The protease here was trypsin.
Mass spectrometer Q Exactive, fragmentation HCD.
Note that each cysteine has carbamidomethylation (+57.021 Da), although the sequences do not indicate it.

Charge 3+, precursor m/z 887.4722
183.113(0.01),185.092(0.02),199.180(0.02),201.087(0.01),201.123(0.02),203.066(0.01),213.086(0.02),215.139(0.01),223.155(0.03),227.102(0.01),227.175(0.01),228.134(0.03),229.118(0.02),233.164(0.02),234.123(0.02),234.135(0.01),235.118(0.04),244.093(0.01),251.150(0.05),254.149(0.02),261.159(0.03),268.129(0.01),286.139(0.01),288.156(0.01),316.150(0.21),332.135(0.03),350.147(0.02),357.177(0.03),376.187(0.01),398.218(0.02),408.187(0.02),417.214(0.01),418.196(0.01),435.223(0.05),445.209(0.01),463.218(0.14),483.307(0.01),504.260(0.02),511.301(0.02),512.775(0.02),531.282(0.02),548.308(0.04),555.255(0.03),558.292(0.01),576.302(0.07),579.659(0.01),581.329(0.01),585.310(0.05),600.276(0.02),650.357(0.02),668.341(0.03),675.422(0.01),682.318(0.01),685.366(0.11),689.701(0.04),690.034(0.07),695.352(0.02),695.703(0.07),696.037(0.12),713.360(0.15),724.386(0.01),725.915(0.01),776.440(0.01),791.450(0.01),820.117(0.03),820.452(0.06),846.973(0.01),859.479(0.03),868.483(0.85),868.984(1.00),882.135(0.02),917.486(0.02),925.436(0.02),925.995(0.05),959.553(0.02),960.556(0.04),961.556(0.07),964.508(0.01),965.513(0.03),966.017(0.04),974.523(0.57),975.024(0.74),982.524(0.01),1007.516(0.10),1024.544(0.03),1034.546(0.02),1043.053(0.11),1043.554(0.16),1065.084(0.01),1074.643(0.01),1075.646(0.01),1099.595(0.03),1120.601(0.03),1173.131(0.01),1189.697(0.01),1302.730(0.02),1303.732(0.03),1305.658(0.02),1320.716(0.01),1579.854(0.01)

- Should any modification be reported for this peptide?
  The answer is no.

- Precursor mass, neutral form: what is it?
  2659.395 Da [(m/z − 1.00728) × 3].

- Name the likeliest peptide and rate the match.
  SDLFLHPDPSTLSILPWRPQQGR
Conf.: very strong

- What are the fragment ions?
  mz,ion
585.310,y5
1024.544,y8
512.775,y8²⁺
725.915,y12²⁺
776.440,y13²⁺
868.483,y15²⁺
925.995,y16²⁺
974.523,y17²⁺
1043.053,y18²⁺
1099.595,y19²⁺
1173.131,y20²⁺
820.117,y21³⁺
203.066,b2
316.150,b3
463.218,b4
576.302,b5
713.360,b6
925.436,b8
724.386,y6-NH3
1007.516,y8-NH3
504.260,y8-NH3²⁺
1120.601,y9-NH3
1320.716,y11-NH3
859.479,y15-H2O²⁺
917.486,y16-NH3²⁺
965.513,y17-H2O²⁺
966.017,y17-NH3²⁺
1034.546,y18-NH3²⁺
445.209,b4-H2O
558.292,b5-H2O
695.352,b6-H2O
288.156,a3
435.223,a4
548.308,a5
685.366,a6
183.113,int. LS-H2O
185.092,int. PS
199.180,int. IL-CO
201.123,int. LS
213.086,int. PD
215.139,int. TL
223.155,int. LH-CO
227.175,int. IL
229.118,int. DL
233.164,int. LF-CO
235.118,int. HP
251.150,int. LH
261.159,int. LF
268.129,int. PST-H2O
286.139,int. PST
350.147,int. HPD
376.187,int. DLF
398.218,int. FLH
511.301,int. LFLH
820.452,y21³⁺ 13C
868.984,y15²⁺ 13C
975.024,y17²⁺ 13C
1043.554,y18²⁺ 13C